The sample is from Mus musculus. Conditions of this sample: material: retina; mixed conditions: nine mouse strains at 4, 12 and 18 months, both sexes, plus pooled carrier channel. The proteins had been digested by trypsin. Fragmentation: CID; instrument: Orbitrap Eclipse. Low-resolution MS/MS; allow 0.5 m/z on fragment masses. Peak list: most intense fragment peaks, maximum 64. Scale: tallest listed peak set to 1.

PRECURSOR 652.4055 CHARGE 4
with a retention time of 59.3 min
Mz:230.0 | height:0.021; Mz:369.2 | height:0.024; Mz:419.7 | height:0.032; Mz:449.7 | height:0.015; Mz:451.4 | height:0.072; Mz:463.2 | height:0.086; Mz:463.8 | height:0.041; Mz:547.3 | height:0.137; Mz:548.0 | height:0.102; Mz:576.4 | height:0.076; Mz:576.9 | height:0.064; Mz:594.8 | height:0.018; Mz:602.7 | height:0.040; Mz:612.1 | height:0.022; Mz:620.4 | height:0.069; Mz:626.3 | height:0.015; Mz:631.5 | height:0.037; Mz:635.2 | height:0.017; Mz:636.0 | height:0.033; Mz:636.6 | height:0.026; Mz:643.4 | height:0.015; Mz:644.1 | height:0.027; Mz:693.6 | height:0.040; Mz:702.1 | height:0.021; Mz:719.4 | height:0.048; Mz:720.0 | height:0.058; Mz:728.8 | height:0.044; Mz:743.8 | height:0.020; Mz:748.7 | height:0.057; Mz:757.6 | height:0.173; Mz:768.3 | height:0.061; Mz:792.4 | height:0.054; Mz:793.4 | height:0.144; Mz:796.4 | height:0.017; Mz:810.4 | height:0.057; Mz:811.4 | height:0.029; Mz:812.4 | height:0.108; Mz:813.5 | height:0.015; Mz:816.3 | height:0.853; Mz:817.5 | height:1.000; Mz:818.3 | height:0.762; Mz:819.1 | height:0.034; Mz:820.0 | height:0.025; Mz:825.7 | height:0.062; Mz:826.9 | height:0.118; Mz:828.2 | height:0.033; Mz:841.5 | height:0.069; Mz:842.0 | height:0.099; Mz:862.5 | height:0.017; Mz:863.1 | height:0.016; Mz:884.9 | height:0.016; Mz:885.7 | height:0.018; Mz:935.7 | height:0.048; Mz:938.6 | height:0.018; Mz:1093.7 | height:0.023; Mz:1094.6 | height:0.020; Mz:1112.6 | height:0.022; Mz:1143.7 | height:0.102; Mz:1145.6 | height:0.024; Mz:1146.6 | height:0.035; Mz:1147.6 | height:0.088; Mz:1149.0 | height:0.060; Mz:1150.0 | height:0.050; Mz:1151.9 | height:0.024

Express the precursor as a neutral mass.
2605.593 Da, from (m/z − 1.00728) × 4.

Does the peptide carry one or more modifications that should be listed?
Yes: a TMTpro tag on the N-terminus, a TMTpro tag on K1, a TMTpro tag on K11 and a TMTpro tag on K12.

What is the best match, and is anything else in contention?
  [+304.2071]-K[+304.2071]TSPEFSQPLK[+304.2071]K[+304.2071]	high, 99%

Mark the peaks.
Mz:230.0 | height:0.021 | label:?; Mz:369.2 | height:0.024 | label:?; Mz:419.7 | height:0.032 | label:?; Mz:449.7 | height:0.015 | label:?; Mz:451.4 | height:0.072 | label:y1; Mz:463.2 | height:0.086 | label:b3^2; Mz:463.8 | height:0.041 | label:?; Mz:547.3 | height:0.137 | label:y4^2; Mz:548.0 | height:0.102 | label:?; Mz:576.4 | height:0.076 | label:b5^2; Mz:576.9 | height:0.064 | label:?; Mz:594.8 | height:0.018 | label:?; Mz:602.7 | height:0.040 | label:?; Mz:612.1 | height:0.022 | label:?; Mz:620.4 | height:0.069 | label:?; Mz:626.3 | height:0.015 | label:?; Mz:631.5 | height:0.037 | label:?; Mz:635.2 | height:0.017 | label:?; Mz:636.0 | height:0.033 | label:?; Mz:636.6 | height:0.026 | label:?; Mz:643.4 | height:0.015 | label:?; Mz:644.1 | height:0.027 | label:?; Mz:693.6 | height:0.040 | label:b7^2; Mz:702.1 | height:0.021 | label:?; Mz:719.4 | height:0.048 | label:?; Mz:720.0 | height:0.058 | label:?; Mz:728.8 | height:0.044 | label:y7^2; Mz:743.8 | height:0.020 | label:?; Mz:748.7 | height:0.057 | label:?; Mz:757.6 | height:0.173 | label:b8^2; Mz:768.3 | height:0.061 | label:?; Mz:792.4 | height:0.054 | label:?; Mz:793.4 | height:0.144 | label:y8^2; Mz:796.4 | height:0.017 | label:?; Mz:810.4 | height:0.057 | label:?; Mz:811.4 | height:0.029 | label:?; Mz:812.4 | height:0.108 | label:?; Mz:813.5 | height:0.015 | label:?; Mz:816.3 | height:0.853 | label:?; Mz:817.5 | height:1.000 | label:?; Mz:818.3 | height:0.762 | label:?; Mz:819.1 | height:0.034 | label:?; Mz:820.0 | height:0.025 | label:?; Mz:825.7 | height:0.062 | label:?; Mz:826.9 | height:0.118 | label:?; Mz:828.2 | height:0.033 | label:?; Mz:841.5 | height:0.069 | label:?; Mz:842.0 | height:0.099 | label:y9^2; Mz:862.5 | height:0.017 | label:?; Mz:863.1 | height:0.016 | label:?; Mz:884.9 | height:0.016 | label:?; Mz:885.7 | height:0.018 | label:?; Mz:935.7 | height:0.048 | label:y11^2; Mz:938.6 | height:0.018 | label:?; Mz:1093.7 | height:0.023 | label:y4; Mz:1094.6 | height:0.020 | label:y4 iso1; Mz:1112.6 | height:0.022 | label:?; Mz:1143.7 | height:0.102 | label:?; Mz:1145.6 | height:0.024 | label:?; Mz:1146.6 | height:0.035 | label:?; Mz:1147.6 | height:0.088 | label:?; Mz:1149.0 | height:0.060 | label:?; Mz:1150.0 | height:0.050 | label:?; Mz:1151.9 | height:0.024 | label:b5